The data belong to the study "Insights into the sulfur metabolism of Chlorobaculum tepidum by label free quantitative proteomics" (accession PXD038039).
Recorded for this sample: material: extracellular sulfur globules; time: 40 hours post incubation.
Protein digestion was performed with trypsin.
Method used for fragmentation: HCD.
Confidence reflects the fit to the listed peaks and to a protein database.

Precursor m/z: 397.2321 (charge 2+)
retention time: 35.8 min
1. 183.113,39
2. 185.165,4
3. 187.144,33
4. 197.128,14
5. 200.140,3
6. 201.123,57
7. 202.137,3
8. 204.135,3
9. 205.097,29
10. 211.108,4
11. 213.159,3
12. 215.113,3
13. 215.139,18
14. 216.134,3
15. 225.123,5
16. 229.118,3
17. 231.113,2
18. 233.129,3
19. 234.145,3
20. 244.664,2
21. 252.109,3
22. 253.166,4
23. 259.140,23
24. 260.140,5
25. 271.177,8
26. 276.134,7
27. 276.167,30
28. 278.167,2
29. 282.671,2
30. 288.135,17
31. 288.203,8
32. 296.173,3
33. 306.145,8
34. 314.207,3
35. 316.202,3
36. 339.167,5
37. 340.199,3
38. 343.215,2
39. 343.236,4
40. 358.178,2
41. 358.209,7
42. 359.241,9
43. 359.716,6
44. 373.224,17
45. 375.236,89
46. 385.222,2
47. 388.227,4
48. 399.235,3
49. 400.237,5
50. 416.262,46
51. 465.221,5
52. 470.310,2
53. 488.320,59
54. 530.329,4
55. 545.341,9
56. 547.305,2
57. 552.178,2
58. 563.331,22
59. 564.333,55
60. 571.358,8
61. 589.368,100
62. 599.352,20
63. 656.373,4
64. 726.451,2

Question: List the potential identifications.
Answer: GFTLVTR
Reliability: probable, 90%
Competing matches: none close

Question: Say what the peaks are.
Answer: 589.37: y5; 375.24: y3; 488.32: y4; 201.12: internal VT; 183.11: internal VT-H2O; 187.14: internal TL-CO; 276.17: y2; 205.10: b2; 259.14: y2-NH3; 215.14: internal TL; 288.14: b3-H2O; 197.13: internal TL-H2O; 306.15: b3; 571.36: y5-H2O; 358.21: y3-NH3; 359.72: y6-H2O++; 185.17: internal LV-CO; 388.23: prec-H2O++; 314.21: internal TLV; 213.16: internal LV; 244.66: y4++; 470.31: y4-H2O

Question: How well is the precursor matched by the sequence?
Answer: With a calculated m/z of 397.2320, the error comes to +0.3 ppm.

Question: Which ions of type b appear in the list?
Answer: b2 and b3.